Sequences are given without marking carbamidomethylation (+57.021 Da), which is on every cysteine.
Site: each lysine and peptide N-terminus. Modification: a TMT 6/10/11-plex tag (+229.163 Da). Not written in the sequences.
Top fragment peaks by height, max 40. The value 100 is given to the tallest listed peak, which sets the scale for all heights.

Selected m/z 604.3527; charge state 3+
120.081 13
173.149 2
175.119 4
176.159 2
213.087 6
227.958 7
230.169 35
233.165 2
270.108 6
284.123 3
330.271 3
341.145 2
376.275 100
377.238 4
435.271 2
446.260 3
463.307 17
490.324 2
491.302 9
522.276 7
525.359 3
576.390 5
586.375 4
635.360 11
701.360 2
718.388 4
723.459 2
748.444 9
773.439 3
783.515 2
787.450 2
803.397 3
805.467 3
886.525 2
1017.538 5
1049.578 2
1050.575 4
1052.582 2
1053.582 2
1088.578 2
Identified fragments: 120.081 (immonium F), 213.087 (internal PD), 230.169 (intact tag), 270.108 (internal GPD), 284.123 (internal PDA), 341.145 (internal GPDA), 376.275 (y1), 446.260 (y6-H2O 2+), 463.307 (y2), 522.276 (b2), 576.390 (y3), 635.360 (b3), 723.459 (y4), 748.444 (b4), 787.450 (b5-H2O), 805.467 (b5), 1017.538 (b7), 1088.578 (b8)
Rank 1: YELIGPDAFISK
Reliability: 0.99
Other contenders: none in contention
PTMs: only the fixed ones
Molecular formula: C80[13C]8H137N15[15N]2O23
Theoretical neutral mass: 1810.0282 Da
Precursor mass error: +4.4 ppm
Explained intensity: 77%
Bond coverage: 9 of 11
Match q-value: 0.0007
Measured neutral mass: 1810.036 Da

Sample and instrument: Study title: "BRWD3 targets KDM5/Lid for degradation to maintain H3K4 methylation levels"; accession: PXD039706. Sample source (organism): Drosophila melanogaster. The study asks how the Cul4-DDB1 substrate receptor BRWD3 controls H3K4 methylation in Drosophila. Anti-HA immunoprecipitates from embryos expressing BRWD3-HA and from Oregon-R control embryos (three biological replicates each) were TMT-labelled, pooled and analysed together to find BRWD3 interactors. Recorded for this sample: material: embryos; time: 18-24 h after egg laying; extract: anti-HA immunoprecipitation; mixed conditions: BRWD3-HA IP and Oregon-R control IP, 3 replicates each. The sample was digested using trypsin. Instrument: Orbitrap Fusion (fragmentation by HCD).